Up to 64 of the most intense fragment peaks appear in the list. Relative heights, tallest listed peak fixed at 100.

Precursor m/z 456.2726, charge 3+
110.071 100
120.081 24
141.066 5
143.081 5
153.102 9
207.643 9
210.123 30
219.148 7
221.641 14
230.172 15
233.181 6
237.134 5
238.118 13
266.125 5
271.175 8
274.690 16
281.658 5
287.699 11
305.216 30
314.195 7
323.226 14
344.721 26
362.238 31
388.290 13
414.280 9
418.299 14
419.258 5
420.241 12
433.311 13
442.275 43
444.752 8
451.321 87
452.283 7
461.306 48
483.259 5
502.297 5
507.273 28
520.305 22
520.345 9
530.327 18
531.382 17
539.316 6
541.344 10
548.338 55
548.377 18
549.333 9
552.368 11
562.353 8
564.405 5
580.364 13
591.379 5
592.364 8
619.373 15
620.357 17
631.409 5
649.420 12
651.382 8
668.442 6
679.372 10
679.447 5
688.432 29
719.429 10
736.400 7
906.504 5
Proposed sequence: (tmtpro)-GVSMGT(-h2o)PK(tmtpro) (highly likely, 90%)
Molecular formula: C48[13C]14H105N11[15N]4O16S; Cleavages seen: 7 of 7; Species: Homo sapiens; Residues the ladder does not order: none
Peak assignments:
451.321,y1 +K(tmtpro)
548.377,y2 +P
274.690,y2^2
631.409,y3 +T(-h2o)
688.432,y4 +G
344.721,y4^2
906.504,y6 +SM
362.238,b1 +(tmtpro)-G
461.306,b2 +V
548.338,b3 +S
679.372,b4 +M
736.400,b5 +G
444.752,y6-H2O^2
530.327,b3-H2O
433.311,a2
520.345,a3
651.382,a4
238.118,int(GT(-h2o)P)
305.216,whole tag

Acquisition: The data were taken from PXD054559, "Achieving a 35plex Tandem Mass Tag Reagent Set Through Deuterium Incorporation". The sample was prepared from Homo sapiens. Cleaved with trypsin. Fragmentation used: HCD.